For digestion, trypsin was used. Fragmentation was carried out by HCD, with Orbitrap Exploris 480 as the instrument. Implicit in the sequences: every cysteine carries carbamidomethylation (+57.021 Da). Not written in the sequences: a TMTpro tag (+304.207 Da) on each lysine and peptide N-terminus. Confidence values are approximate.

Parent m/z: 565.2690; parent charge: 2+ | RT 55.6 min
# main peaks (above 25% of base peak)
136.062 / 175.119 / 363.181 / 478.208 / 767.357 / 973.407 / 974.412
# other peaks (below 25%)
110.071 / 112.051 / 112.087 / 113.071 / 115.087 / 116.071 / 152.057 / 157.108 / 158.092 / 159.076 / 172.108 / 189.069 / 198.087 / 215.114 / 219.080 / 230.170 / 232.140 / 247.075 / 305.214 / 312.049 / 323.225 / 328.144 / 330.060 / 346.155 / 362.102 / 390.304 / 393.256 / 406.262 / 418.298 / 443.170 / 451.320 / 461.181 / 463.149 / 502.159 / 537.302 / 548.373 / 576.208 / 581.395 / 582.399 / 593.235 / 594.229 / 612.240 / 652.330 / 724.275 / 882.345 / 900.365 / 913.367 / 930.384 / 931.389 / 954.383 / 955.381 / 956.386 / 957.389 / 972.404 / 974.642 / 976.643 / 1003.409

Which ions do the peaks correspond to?
  175.12 y1
  232.14 y2
  363.18 y3
  478.21 y4
  593.24 y5
  724.28 y6
  406.26 b1
  537.30 b2
  652.33 b3
  767.36 b4
  157.11 y1-H2O
  158.09 y1-NH3
  215.11 y2-NH3
  346.16 y3-NH3
  461.18 y4-NH3
  576.21 y5-NH3
  189.07 internal-MG
  219.08 internal-MD-CO
  247.08 internal-MD
  362.10 internal-MDD
  112.09 immonium R-NH3
  305.21 whole tag

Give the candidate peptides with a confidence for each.
TMDDMGR
Confidence in the match: 99%

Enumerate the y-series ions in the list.
y1, y2, y3, y4, y5 and y6.

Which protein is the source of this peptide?
Amine oxidase [flavin-containing] B (MAOB, P27338), residues 121 to 127.

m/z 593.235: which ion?
mz=593.235; ion=y5; description=the last 5 residues (DDMGR), charge 1+

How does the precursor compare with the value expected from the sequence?
That is an error of +0.6 ppm, since the calculated m/z is 565.2687.